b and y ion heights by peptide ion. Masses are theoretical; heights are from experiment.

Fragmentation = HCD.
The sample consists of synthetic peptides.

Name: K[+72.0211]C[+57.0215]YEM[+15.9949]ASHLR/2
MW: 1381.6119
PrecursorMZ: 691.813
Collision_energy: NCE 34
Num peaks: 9
175.119 75 y1
288.203 34 y2
425.262 35 y3
511.740 8 y8^2
512.294 48 y4
583.331 47 y5
730.366 33 y6
859.409 60 y7
1022.472 100 y8

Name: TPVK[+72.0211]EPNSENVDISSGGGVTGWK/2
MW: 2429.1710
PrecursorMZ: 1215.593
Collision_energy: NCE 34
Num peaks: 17
147.113 23 y1
199.108 46 b2
298.176 52 b3
390.214 34 y3
491.261 42 y4
498.292 92 b4
627.335 66 b5
704.373 14 y7
761.394 45 y8
848.426 34 y9
935.458 100 y10
1048.542 43 y11
1163.569 45 y12
1262.638 18 y13
1376.680 21 y14
1505.723 17 y15
1803.851 80 y18

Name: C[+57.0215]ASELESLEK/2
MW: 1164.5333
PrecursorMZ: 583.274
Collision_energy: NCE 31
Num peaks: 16
147.113 77 y1
232.075 52 b2
276.155 22 y2
319.107 22 b3
359.703 2 y6^2
389.239 11 y3
448.150 7 b4
467.740 1 y8^2
476.271 41 y4
503.259 5 y9^2
561.234 1 b5
605.314 24 y5
718.398 31 y6
847.441 34 y7
934.473 100 y8
1005.510 25 y9